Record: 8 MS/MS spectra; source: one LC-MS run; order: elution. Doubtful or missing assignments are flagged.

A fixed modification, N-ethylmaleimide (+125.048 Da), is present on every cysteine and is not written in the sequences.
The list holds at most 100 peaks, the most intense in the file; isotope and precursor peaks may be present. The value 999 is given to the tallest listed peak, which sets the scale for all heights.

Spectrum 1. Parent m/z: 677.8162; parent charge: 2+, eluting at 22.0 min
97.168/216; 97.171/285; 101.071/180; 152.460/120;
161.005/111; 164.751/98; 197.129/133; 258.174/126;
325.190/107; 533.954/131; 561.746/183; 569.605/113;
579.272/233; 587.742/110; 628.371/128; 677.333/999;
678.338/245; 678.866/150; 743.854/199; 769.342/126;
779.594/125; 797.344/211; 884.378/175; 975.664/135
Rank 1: LTQQSSMGSSGSGK - low
Observed mass: 1353.618 Da
Assigned peaks: 101.071 (imm(Q)) | 197.129 (b(2)-H2O) | 325.190 (b(3)-H2O) | 561.746 (y(12)-H2O²⁺) | 579.272 (y(7)) | 797.344 (y(9)) | 884.378 (y(10))

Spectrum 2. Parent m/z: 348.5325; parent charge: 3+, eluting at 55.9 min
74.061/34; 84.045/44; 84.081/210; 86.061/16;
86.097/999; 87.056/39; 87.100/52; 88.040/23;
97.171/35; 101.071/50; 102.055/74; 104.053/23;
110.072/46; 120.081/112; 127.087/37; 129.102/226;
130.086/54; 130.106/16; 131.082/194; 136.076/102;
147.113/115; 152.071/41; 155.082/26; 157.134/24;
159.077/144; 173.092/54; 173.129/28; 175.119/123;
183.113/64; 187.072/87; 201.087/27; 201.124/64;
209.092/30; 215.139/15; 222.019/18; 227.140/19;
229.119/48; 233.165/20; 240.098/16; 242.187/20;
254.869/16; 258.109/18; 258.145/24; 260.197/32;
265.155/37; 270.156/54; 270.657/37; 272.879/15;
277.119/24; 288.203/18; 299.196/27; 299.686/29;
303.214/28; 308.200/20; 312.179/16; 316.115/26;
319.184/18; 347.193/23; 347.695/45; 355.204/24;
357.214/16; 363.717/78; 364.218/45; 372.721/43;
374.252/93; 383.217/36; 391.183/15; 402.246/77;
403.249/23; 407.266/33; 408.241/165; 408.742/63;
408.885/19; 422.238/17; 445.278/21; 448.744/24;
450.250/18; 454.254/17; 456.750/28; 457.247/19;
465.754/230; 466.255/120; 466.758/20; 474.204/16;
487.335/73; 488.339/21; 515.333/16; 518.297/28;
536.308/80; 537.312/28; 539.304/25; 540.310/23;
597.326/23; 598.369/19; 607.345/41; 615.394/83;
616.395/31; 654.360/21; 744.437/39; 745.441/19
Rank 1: LDAEQIAKR - high
Calculated mass: 1042.5771 Da
Organism: Drosophila melanogaster
Observed mass: 1042.576 Da
Residues the ladder does not order: none
Assigned peaks: 84.045 (imm(E-H2O)) | 84.081 (imm(K-NH3)) | 86.097 (imm(L/I)) | 87.100 (imm(L/I) isotope) | 88.040 (imm(D)) | 101.071 (imm(Q)) | 102.055 (imm(E)) | 159.077 (internal DA-CO) | 173.092 (internal AE-CO) | 175.119 (y(1)) | 187.072 (internal DA) | 201.087 (internal AE) | 201.124 (a(2)) | 229.119 (b(2)) | 240.098 (internal EQ-H2O) | 258.109 (internal EQ) | 299.686 (y(5)-NH3²⁺) | 303.214 (y(2)) | 308.200 (y(5)²⁺) | 316.115 (internal DAE) | 363.717 (y(6)-H2O²⁺) | 364.218 (y(6)-H2O²⁺ isotope) | 372.721 (y(6)²⁺) | 374.252 (y(3)) | 408.241 (y(7)²⁺) | 408.742 (y(7)²⁺ isotope) | 456.750 (y(8)-H2O²⁺) | 457.247 (y(8)-H2O²⁺ isotope) | 465.754 (y(8)²⁺) | 466.255 (y(8)²⁺ isotope) | 466.758 (y(8)²⁺ 2nd isotope) | 487.335 (y(4)) | 488.339 (y(4) isotope) | 598.369 (y(5)-NH3) | 615.394 (y(5)) | 616.395 (y(5) isotope) | 744.437 (y(6)) | 745.441 (y(6) isotope)

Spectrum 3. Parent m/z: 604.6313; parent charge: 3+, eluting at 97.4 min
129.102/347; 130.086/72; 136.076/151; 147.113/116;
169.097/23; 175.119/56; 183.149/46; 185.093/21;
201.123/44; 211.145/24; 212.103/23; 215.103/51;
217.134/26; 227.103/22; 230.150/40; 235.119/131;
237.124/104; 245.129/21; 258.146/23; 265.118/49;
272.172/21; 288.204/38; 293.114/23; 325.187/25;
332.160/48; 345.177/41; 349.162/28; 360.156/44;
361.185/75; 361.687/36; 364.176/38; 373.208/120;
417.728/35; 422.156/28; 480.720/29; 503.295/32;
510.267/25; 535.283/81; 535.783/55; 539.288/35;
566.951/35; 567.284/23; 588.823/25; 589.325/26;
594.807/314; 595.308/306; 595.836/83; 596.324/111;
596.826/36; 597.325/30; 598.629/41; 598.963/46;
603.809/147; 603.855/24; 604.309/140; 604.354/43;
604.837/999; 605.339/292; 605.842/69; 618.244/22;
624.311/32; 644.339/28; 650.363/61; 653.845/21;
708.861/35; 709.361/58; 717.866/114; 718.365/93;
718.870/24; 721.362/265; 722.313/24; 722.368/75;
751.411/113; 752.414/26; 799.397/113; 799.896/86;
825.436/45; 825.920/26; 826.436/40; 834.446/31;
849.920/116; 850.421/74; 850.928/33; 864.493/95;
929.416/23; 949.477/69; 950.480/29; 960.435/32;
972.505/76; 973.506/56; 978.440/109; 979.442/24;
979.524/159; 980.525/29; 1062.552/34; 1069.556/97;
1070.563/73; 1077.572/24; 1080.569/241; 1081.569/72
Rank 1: [+42.0106]-ATYEEVKDIPNHPEK - high
Calculated mass: 1810.8737 Da
Organism: Drosophila melanogaster
Observed mass: 1810.872 Da
Residues the ladder does not order: P13-E14
Assigned peaks: 129.102 (y(1)-H2O) | 130.086 (y(1)-NH3) | 136.076 (imm(Y)) | 147.113 (y(1)) | 215.103 (b(2)) | 258.146 (y(2)-H2O) | 325.187 (internal IPN) | 349.162 (internal PNH) | 360.156 (b(3)-H2O) | 361.185 (y(6)²⁺) | 361.687 (y(6)²⁺ isotope) | 373.208 (y(3)) | 417.728 (y(7)²⁺) | 422.156 (internal YEE) | 480.720 (b(8)-H2O²⁺) | 510.267 (y(4)) | 539.288 (y(9)²⁺) | 566.951 (y(14)³⁺) | 567.284 (y(14)³⁺ isotope) | 588.823 (y(10)²⁺) | 589.325 (y(10)²⁺ isotope) | 598.629 (parent-H2O³⁺) | 598.963 (parent-H2O³⁺ isotope) | 618.244 (b(5)-H2O) | 624.311 (y(5)) | 644.339 (y(11)-H2O²⁺) | 708.861 (y(12)-H2O²⁺) | 709.361 (y(12)-H2O²⁺ isotope) | 717.866 (y(12)²⁺) | 718.365 (y(12)²⁺ isotope) | 718.870 (y(12)²⁺ 2nd isotope) | 721.362 (y(6)) | 722.368 (y(6) isotope) | 799.397 (y(13)²⁺) | 799.896 (y(13)²⁺ isotope) | 834.446 (y(7)) | 849.920 (y(14)²⁺) | 850.421 (y(14)²⁺ isotope) | 850.928 (y(14)²⁺ 2nd isotope) | 949.477 (y(8)) | 950.480 (y(8) isotope) | 960.435 (b(8)-H2O) | 978.440 (b(8)) | 979.442 (b(8) isotope) | 1077.572 (y(9))

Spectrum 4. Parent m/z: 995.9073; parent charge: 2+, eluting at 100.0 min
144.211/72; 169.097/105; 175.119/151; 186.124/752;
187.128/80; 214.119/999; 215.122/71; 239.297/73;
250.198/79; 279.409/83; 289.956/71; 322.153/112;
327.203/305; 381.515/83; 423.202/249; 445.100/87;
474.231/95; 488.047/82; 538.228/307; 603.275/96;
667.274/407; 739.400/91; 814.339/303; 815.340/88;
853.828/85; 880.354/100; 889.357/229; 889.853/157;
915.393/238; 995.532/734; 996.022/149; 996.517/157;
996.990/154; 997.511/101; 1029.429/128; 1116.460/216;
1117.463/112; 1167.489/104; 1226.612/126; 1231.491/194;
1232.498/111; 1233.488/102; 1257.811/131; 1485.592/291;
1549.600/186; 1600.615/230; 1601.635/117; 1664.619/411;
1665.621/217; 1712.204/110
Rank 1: NVLDGNM[+15.9949]DSNTFEDTM[+15.9949]R - high
Calculated mass: 1989.8044 Da
Organism: Drosophila melanogaster
Observed mass: 1989.800 Da
Residues the ladder does not order: N1-V2, G5-M7
Assigned peaks: 175.119 (y(1)) | 186.124 (a(2)) | 187.128 (a(2) isotope) | 214.119 (b(2)) | 215.122 (b(2) isotope) | 322.153 (y(2)) | 327.203 (b(3)) | 423.202 (y(3)) | 474.231 (y(4)-CH4SO) | 538.228 (y(4)) | 603.275 (y(5)-CH4SO) | 667.274 (y(5)) | 814.339 (y(6)) | 815.340 (y(6) isotope) | 880.354 (y(15)-H2O²⁺) | 889.357 (y(15)²⁺) | 889.853 (y(15)²⁺ isotope) | 915.393 (y(7)) | 1029.429 (y(8)) | 1116.460 (y(9)) | 1117.463 (y(9) isotope) | 1167.489 (y(10)-CH4SO) | 1231.491 (y(10)) | 1232.498 (y(10) isotope) | 1485.592 (y(13)-CH4SO) | 1549.600 (y(13)) | 1600.615 (y(14)-CH4SO) | 1664.619 (y(14)) | 1665.621 (y(14) isotope)

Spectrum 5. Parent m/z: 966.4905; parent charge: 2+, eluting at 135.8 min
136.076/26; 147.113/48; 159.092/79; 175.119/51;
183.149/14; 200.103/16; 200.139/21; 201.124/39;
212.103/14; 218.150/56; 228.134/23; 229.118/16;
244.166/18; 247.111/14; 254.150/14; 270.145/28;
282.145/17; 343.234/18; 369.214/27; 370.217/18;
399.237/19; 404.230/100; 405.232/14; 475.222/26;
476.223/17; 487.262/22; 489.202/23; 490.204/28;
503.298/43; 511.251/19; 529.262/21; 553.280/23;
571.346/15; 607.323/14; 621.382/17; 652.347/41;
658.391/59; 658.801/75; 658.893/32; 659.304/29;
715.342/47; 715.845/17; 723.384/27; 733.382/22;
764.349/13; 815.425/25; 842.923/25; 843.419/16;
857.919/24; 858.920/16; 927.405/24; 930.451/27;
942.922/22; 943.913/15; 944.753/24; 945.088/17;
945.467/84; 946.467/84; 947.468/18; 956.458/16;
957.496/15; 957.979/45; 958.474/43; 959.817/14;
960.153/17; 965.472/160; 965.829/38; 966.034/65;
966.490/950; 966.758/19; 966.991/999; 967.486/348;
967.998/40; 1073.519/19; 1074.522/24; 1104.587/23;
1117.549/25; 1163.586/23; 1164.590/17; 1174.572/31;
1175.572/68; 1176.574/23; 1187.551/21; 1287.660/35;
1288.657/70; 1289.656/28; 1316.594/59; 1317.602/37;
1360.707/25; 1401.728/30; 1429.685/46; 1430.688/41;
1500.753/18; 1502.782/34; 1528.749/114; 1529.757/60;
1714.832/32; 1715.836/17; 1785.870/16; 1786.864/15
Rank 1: RIETLSDDEQEIVWAK - high
Calculated mass: 1930.9636 Da
Organism: Drosophila melanogaster
Observed mass: 1930.966 Da
Residues the ladder does not order: R1-E3, T4-D7, E9-Q10
Assigned peaks: 147.113 (y(1)) | 159.092 (imm(W)) | 200.139 (y(2)-H2O) | 201.124 (y(2)-NH3) | 218.150 (y(2)) | 399.237 (b(3)) | 404.230 (y(3)) | 405.232 (y(3) isotope) | 503.298 (y(4)) | 658.801 (b(11)²⁺) | 659.304 (b(11)²⁺ isotope) | 715.342 (b(12)²⁺) | 715.845 (b(12)²⁺ isotope) | 815.425 (b(7)) | 857.919 (b(14)²⁺) | 930.451 (b(8)) | 957.979 (parent-NH3²⁺) | 958.474 (parent-NH3²⁺ isotope) | 966.490 (parent²⁺) | 966.991 (parent²⁺ isotope) | 967.486 (parent²⁺ 2nd isotope) | 1117.549 (y(9)) | 1187.551 (b(10)) | 1316.594 (b(11)) | 1317.602 (b(11) isotope) | 1429.685 (b(12)) | 1430.688 (b(12) isotope) | 1500.753 (a(13)) | 1528.749 (b(13)) | 1529.757 (b(13) isotope) | 1714.832 (b(14)) | 1715.836 (b(14) isotope) | 1785.870 (b(15)) | 1786.864 (b(15) isotope)
Probable second peptide in the scan: EVAQTILTQPDQLTESR, 2+, precursor 965.00. Ions: 175.119 (y(1)) | 229.118 (b(2)) | 529.262 (b(5)) | 733.382 (y(6)) | 945.467 (y(8)) | 1073.519 (y(9)) | 1174.572 (y(10)) | 1287.660 (y(11))

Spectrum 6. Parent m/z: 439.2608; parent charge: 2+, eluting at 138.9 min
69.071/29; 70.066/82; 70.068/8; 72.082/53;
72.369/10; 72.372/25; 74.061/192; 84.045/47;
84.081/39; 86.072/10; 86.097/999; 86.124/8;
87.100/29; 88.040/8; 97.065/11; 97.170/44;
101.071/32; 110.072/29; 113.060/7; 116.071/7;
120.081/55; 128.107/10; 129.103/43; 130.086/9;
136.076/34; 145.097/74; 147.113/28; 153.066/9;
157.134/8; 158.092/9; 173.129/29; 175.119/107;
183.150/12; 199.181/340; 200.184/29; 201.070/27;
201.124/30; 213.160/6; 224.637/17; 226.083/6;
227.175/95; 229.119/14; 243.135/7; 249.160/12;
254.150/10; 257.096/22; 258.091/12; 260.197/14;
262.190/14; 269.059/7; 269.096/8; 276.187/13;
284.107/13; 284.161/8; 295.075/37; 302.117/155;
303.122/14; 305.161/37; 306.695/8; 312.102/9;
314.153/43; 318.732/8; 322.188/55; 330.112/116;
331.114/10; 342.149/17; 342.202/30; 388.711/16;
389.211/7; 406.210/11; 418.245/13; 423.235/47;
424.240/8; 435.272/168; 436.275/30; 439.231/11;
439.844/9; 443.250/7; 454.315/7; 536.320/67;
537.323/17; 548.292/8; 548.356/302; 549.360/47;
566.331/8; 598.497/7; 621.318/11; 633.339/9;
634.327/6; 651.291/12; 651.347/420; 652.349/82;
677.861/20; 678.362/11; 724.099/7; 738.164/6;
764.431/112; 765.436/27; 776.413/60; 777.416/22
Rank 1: ILDITFR - high
Calculated mass: 876.5069 Da
Observed mass: 876.507 Da
Residues the ladder does not order: none
Assigned peaks: 74.061 (imm(T)) | 86.097 (imm(L/I)) | 87.100 (imm(L/I) isotope) | 88.040 (imm(D)) | 120.081 (imm(F)) | 158.092 (y(1)-NH3) | 175.119 (y(1)) | 199.181 (a(2)) | 200.184 (a(2) isotope) | 201.124 (internal LD-CO) | 227.175 (b(2)) | 229.119 (internal LD) | 305.161 (y(2)-NH3) | 322.188 (y(2)) | 342.202 (b(3)) | 406.210 (y(3)-NH3) | 423.235 (y(3)) | 424.240 (y(3) isotope) | 443.250 (internal LDIT) | 536.320 (y(4)) | 537.323 (y(4) isotope) | 633.339 (y(5)-H2O) | 651.347 (y(5)) | 652.349 (y(5) isotope) | 764.431 (y(6)) | 765.436 (y(6) isotope)

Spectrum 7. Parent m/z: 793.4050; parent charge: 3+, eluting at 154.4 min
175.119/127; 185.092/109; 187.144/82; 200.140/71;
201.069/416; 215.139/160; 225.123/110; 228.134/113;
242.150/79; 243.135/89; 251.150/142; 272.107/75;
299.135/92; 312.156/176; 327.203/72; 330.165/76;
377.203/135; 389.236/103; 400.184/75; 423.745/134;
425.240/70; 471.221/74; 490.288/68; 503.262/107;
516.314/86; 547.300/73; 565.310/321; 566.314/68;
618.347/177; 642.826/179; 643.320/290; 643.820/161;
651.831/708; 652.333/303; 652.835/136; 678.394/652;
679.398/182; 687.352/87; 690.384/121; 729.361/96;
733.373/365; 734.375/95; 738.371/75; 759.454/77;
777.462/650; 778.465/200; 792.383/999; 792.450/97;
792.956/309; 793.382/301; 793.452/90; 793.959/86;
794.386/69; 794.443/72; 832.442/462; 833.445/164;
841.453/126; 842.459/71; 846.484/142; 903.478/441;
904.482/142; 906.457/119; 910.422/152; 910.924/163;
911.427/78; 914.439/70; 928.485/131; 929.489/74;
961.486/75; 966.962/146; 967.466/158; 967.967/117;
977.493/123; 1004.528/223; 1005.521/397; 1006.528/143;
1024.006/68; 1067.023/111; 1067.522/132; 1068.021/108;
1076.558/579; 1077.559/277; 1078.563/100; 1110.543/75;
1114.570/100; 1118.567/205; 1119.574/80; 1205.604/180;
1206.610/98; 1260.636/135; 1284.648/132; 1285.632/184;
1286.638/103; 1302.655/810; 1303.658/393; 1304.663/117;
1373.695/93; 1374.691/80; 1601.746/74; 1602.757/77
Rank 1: LHGGTVLVCAPSNTAVDQLTEK - high
Calculated mass: 2377.1948 Da
Organism: Drosophila melanogaster
Observed mass: 2377.193 Da
Residues the ladder does not order: L1-H2, G3-V6, T20-K22
Assigned peaks: 185.092 (internal PS) | 187.144 (internal LT-CO) | 215.139 (internal LT) | 242.150 (internal QL) | 251.150 (b(2)) | 299.135 (internal PSN) | 377.203 (y(3)) | 389.236 (b(8)²⁺) | 400.184 (internal PSNT) | 471.221 (internal PSNTA) | 490.288 (y(4)) | 503.262 (b(9)²⁺) | 547.300 (b(6)-H2O) | 565.310 (b(6)) | 566.314 (b(6) isotope) | 618.347 (y(5)) | 642.826 (y(12)-H2O²⁺) | 643.320 (y(12)-NH3²⁺) | 643.820 (y(12)-NH3²⁺ isotope) | 651.831 (y(12)²⁺) | 652.333 (y(12)²⁺ isotope) | 652.835 (y(12)²⁺ 2nd isotope) | 678.394 (b(7)) | 679.398 (b(7) isotope) | 687.352 (y(13)²⁺) | 729.361 (b(14)-H2O²⁺) | 733.373 (y(6)) | 734.375 (y(6) isotope) | 738.371 (b(14)²⁺) | 759.454 (b(8)-H2O) | 777.462 (b(8)) | 778.465 (b(8) isotope) | 832.442 (y(7)) | 833.445 (y(7) isotope) | 903.478 (y(8)) | 904.482 (y(8) isotope) | 1004.528 (y(9)) | 1005.521 (b(9)) | 1006.528 (b(9) isotope) | 1076.558 (b(10)) | 1077.559 (b(10) isotope) | 1078.563 (b(10) 2nd isotope) | 1118.567 (y(10)) | 1119.574 (y(10) isotope) | 1205.604 (y(11)) | 1206.610 (y(11) isotope) | 1260.636 (b(12)) | 1284.648 (y(12)-H2O) | 1285.632 (y(12)-NH3) | 1286.638 (y(12)-NH3 isotope) | 1302.655 (y(12)) | 1303.658 (y(12) isotope) | 1304.663 (y(12) 2nd isotope) | 1373.695 (y(13)) | 1374.691 (y(13) isotope) | 1601.746 (y(14)) | 1602.757 (y(14) isotope)

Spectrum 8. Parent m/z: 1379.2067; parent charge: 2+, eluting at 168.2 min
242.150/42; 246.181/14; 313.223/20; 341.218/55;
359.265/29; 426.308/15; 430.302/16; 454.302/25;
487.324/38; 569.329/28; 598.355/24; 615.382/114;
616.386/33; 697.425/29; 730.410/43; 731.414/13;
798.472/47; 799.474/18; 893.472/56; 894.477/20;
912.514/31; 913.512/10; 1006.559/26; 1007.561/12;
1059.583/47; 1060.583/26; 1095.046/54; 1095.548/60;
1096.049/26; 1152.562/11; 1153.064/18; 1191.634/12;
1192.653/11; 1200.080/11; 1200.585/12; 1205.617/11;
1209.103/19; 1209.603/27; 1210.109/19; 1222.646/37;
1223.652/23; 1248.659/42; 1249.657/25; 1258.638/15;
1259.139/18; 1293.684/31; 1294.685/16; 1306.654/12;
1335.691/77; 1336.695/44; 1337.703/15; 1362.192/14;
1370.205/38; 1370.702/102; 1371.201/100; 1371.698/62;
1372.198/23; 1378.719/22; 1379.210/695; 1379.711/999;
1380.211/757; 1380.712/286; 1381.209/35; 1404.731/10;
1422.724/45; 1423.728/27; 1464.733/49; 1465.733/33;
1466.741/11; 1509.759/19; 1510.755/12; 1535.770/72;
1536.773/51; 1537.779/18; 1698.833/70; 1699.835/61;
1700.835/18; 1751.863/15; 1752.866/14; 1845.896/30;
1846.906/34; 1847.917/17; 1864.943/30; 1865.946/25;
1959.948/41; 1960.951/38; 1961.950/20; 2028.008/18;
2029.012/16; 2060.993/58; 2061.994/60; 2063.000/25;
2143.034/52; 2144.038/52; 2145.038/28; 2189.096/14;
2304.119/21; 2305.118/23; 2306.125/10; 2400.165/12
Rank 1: AGIVLDKTNFYAESGGQIYDQGALVK - high
Calculated mass: 2756.4021 Da
Observed mass: 2756.399 Da
Residues the ladder does not order: A1-I3, G16-Q17, V25-K26
Assigned peaks: 242.150 (b(3)) | 246.181 (y(2)) | 313.223 (a(4)) | 341.218 (b(4)) | 359.265 (y(3)) | 426.308 (a(5)) | 430.302 (y(4)) | 454.302 (b(5)) | 487.324 (y(5)) | 569.329 (b(6)) | 598.355 (y(6)-NH3) | 615.382 (y(6)) | 616.386 (y(6) isotope) | 697.425 (b(7)) | 730.410 (y(7)) | 731.414 (y(7) isotope) | 798.472 (b(8)) | 799.474 (b(8) isotope) | 893.472 (y(8)) | 894.477 (y(8) isotope) | 912.514 (b(9)) | 913.512 (b(9) isotope) | 1006.559 (y(9)) | 1007.561 (y(9) isotope) | 1059.583 (b(10)) | 1060.583 (b(10) isotope) | 1095.046 (y(20)²⁺) | 1095.548 (y(20)²⁺ isotope) | 1096.049 (y(20)²⁺ 2nd isotope) | 1152.562 (y(21)²⁺) | 1153.064 (y(21)²⁺ isotope) | 1191.634 (y(11)) | 1200.080 (b(23)²⁺) | 1200.585 (b(23)²⁺ isotope) | 1205.617 (b(11)-NH3) | 1209.103 (y(22)²⁺) | 1209.603 (y(22)²⁺ isotope) | 1210.109 (y(22)²⁺ 2nd isotope) | 1222.646 (b(11)) | 1223.652 (b(11) isotope) | 1248.659 (y(12)) | 1249.657 (y(12) isotope) | 1258.638 (y(23)²⁺) | 1259.139 (y(23)²⁺ isotope) | 1293.684 (b(12)) | 1294.685 (b(12) isotope) | 1335.691 (y(13)) | 1336.695 (y(13) isotope) | 1337.703 (y(13) 2nd isotope) | 1370.205 (parent-H2O²⁺) | 1370.702 (parent-NH3²⁺) | 1371.201 (parent-NH3²⁺ isotope) | 1371.698 (parent-NH3²⁺ 2nd isotope) | 1372.198 (parent-NH3²⁺ 3rd isotope) | 1379.210 (parent²⁺) | 1379.711 (parent²⁺ isotope) | 1380.211 (parent²⁺ 2nd isotope) | 1380.712 (parent²⁺ 3rd isotope) | 1422.724 (b(13)) | 1423.728 (b(13) isotope) | 1464.733 (y(14)) | 1465.733 (y(14) isotope) | 1466.741 (y(14) 2nd isotope) | 1509.759 (b(14)) | 1510.755 (b(14) isotope) | 1535.770 (y(15)) | 1536.773 (y(15) isotope) | 1537.779 (y(15) 2nd isotope) | 1698.833 (y(16)) | 1699.835 (y(16) isotope) | 1700.835 (y(16) 2nd isotope) | 1751.863 (b(17)) | 1752.866 (b(17) isotope) | 1845.896 (y(17)) | 1846.906 (y(17) isotope) | 1847.917 (y(17) 2nd isotope) | 1864.943 (b(18)) | 1865.946 (b(18) isotope) | 1959.948 (y(18)) | 1960.951 (y(18) isotope) | 1961.950 (y(18) 2nd isotope) | 2028.008 (b(19)) | 2029.012 (b(19) isotope) | 2060.993 (y(19)) | 2061.994 (y(19) isotope) | 2063.000 (y(19) 2nd isotope) | 2143.034 (b(20)) | 2144.038 (b(20) isotope) | 2145.038 (b(20) 2nd isotope) | 2189.096 (y(20)) | 2304.119 (y(21)) | 2305.118 (y(21) isotope) | 2306.125 (y(21) 2nd isotope)

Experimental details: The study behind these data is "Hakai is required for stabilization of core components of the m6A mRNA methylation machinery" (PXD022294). Sample origin: Drosophila melanogaster. The study asks how the E3 ubiquitin ligase Hakai contributes to the m6A mRNA methyltransferase complex in Drosophila S2R+ cells. Proteome analyses compared Hakai-depleted cells with lacZ dsRNA control cells using SILAC forward and reverse label swaps, and label-free proteomes were acquired for control knockdowns. Sample details: strain: S2R+; material: cells; genotype: control knockdown (lacZ dsRNA). Digested with trypsin. Mass spectrometer Q Exactive Plus, fragmentation HCD.